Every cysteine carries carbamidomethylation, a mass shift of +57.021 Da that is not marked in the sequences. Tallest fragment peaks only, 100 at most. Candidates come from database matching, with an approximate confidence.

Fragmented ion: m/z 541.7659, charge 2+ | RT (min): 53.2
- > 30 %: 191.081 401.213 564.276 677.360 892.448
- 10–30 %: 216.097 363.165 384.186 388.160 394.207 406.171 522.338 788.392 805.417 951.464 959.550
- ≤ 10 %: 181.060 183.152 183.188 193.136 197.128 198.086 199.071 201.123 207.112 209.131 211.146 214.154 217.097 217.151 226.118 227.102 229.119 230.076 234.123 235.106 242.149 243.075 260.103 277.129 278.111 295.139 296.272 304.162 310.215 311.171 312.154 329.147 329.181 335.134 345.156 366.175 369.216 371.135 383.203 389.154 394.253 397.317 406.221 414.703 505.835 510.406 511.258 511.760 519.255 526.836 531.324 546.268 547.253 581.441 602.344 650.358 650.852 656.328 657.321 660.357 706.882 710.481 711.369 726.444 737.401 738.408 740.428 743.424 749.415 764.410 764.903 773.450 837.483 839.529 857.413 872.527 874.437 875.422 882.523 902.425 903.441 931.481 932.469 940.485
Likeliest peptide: [Carbamyl]-FSQLYPER (prob. 99%)
Modified residues: carbamylation on the N-terminus; Chemical formula: C49H71N13O15; Calculated mass: 1081.5193 Da; Precursor mass error: -1.9 ppm; Intensity explained: 65%; Bonds covered: 6 of 7; Protein: Lanosterol synthase (LSS, P48449); Location: 719-726; Precursor neutral mass: 1081.517 Da; Order not fixed by the main ion series: E7-R8
Annotated peaks:
  564.276 y4
  677.360 y5
  401.213 y3
  892.448 y7
  191.081 b1
  805.417 y6
  216.097 SQ internal
  406.171 b3
  388.160 b3-H2O
  384.186 y3-NH3
  394.207 y6-H2O^2
  788.392 y6-NH3
  278.111 b2
  519.255 b4
  260.103 b2-H2O
  875.422 y7-NH3
  329.181 SQL internal
  547.253 y4-NH3
  874.437 y7-H2O
  304.162 y2
  227.102 PE internal
  198.086 SQ-H2O internal
  242.149 QL internal
  214.154 QL-CO internal
  311.171 SQL-H2O internal
  546.268 y4-H2O
  383.203 y3-H2O

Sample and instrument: The biological material was derived from Homo sapiens. The proteins had been digested by trypsin. Fragmented using HCD.